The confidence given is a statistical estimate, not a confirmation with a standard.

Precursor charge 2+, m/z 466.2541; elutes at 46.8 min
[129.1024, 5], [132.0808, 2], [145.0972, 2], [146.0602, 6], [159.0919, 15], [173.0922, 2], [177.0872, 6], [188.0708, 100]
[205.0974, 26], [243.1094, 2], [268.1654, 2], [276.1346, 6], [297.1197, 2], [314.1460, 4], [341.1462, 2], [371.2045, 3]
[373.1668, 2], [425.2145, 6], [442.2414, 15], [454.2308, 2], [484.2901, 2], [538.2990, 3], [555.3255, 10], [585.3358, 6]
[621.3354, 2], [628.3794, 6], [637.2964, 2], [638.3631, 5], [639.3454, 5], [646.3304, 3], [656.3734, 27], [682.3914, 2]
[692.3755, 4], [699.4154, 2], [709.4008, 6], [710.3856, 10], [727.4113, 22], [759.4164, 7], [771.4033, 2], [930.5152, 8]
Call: ATLKGNAAW
Confidence: confident, 99%
Modifications: none; Formula: C42H66N12O12; Monoisotopic mass: 930.4923 Da; Precursor error: +1.4 ppm; Share of listed intensity explained: 47%; Bond coverage: 5 of 8; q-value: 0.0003; Protein match: Bifunctional glutamate/proline--tRNA ligase (EPRS1, P07814); Residues: 126-134; Species: Homo sapiens; Residues the ladder does not order: A1-T2, K4-N6
Peak annotations: a2 (145.0972) | immonium W (159.0919) | b2 (173.0922) | y1 (205.0974) | int GNA (243.1094) | b3-H2O (268.1654) | y2 (276.1346) | int GNAA (314.1460) | int KGNA (371.2045) | b6 (585.3358) | a7 (628.3794) | b7-H2O (638.3631) | b7-NH3 (639.3454) | y6 (646.3304) | b7 (656.3734) | a8 (699.4154) | b8-H2O (709.4008) | b8-NH3 (710.3856) | b8 (727.4113) | y7 (759.4164)

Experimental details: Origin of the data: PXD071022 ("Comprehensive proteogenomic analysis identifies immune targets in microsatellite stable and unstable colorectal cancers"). Derived from Homo sapiens. HLA class I immunopeptidomics of primary colorectal tumours was combined with matched RNA-seq. The aim was to find tumour-associated and aberrantly expressed tumour-specific antigens, and to test whether microsatellite-stable tumours are antigen poor compared with microsatellite-unstable ones. Each tumour gave one immunoprecipitation, injected twice. Conditions of this sample: material: primary tumor tissue (colon); clinical group: colorectal adenocarcinoma; extract: HLA class I peptides (W6/32 immunoprecipitation). These peptides were analyzed without prior protease digestion. Run on Orbitrap Ascend.